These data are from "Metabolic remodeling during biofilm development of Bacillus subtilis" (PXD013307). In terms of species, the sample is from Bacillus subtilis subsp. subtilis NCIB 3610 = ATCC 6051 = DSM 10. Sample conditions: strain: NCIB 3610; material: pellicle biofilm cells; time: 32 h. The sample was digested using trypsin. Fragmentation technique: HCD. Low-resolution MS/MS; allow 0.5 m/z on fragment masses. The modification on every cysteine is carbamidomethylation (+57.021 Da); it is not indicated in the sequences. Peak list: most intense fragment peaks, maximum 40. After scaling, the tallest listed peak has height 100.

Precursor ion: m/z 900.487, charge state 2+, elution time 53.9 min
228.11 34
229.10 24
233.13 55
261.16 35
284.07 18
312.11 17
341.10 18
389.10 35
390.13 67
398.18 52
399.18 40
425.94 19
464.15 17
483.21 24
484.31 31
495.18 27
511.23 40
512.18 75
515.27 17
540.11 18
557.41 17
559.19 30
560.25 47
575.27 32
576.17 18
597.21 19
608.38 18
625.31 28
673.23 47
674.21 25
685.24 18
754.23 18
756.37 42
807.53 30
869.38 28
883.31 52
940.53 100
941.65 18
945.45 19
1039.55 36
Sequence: GEPYEGQVAIAAVILNR (0.99)
Chemical formula: C80H130N22O25
Calculated mass: 1798.9577 Da
Bond coverage: 8 of 16
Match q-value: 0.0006
From protein: Spore cortex-lytic enzyme (sleB, P50739)
Protein positions: 206-222
Organism: Bacillus subtilis
Labelled peaks: b3 at 284.07, y4 at 515.27, y5-NH3 at 597.21, y6 at 685.24, y7 at 756.37, y15(2+) at 807.53, y8 at 869.38, y9 at 940.53, y9 iso1 at 941.65, y10 at 1039.55